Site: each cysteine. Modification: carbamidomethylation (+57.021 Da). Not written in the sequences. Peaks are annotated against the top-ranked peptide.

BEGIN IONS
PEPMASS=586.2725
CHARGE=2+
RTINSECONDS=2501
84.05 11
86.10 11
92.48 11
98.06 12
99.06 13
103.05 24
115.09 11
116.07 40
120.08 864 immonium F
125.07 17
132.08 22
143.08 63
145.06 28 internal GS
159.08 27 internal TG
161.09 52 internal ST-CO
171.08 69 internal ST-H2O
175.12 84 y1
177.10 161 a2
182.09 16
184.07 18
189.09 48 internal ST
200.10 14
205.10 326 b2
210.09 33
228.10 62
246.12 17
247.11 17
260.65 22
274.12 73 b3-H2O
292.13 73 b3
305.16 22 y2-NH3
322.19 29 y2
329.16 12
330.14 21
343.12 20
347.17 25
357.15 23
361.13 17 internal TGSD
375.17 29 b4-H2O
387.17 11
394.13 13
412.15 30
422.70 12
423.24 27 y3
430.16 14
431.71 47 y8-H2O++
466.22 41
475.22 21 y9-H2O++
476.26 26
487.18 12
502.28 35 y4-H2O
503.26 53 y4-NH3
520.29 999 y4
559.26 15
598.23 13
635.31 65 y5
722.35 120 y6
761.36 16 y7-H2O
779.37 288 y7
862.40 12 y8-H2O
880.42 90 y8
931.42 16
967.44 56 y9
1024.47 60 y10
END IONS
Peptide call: FGSTGSDPTFR [confident, 99%]
PTMs: none | Calculated mass: 1170.5306 Da | Share of listed intensity explained: 84% | Precursor neutral mass: 1170.530 Da

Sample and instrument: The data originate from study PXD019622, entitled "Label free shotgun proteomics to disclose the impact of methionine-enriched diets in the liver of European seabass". Source organism: Dicentrarchus labrax. The protease here was trypsin. Run on Q Exactive.